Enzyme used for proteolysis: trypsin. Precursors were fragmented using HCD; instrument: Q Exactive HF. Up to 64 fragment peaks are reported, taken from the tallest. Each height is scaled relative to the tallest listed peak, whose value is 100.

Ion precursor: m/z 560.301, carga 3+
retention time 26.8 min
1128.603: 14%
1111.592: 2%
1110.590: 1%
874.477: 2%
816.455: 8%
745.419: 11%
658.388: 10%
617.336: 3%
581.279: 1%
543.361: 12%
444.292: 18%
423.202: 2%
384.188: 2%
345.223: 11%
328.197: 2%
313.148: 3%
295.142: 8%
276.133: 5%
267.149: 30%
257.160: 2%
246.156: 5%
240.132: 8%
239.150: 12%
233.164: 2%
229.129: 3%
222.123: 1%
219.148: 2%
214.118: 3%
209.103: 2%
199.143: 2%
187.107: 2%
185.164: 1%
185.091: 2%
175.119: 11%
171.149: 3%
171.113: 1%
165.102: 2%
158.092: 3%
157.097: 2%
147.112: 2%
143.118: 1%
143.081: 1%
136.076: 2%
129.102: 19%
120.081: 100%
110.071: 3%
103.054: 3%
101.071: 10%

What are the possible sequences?
FFQKPSQASDVVVAR
Assignment confidence: confident, 99%

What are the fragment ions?
101.071 imm(Q), 120.081 imm(F), 143.118 int VA-CO, 157.097 int PS-CO, 158.092 y(1)-NH3, 171.113 int VA, 171.149 int VV-CO, 175.119 y(1), 185.091 int PS, 199.143 int VV, 229.129 y(2)-NH3, 246.156 y(2), 257.160 int QK, 267.149 a(2), 276.133 int FQ, 295.142 b(2), 313.148 int PSQ, 328.197 y(3)-NH3, 345.223 y(3), 384.188 int PSQA, 423.202 b(3), 444.292 y(4), 543.361 y(5), 658.388 y(6), 745.419 y(7), 816.455 y(8), 1110.590 y(11)-H2O, 1128.603 y(11)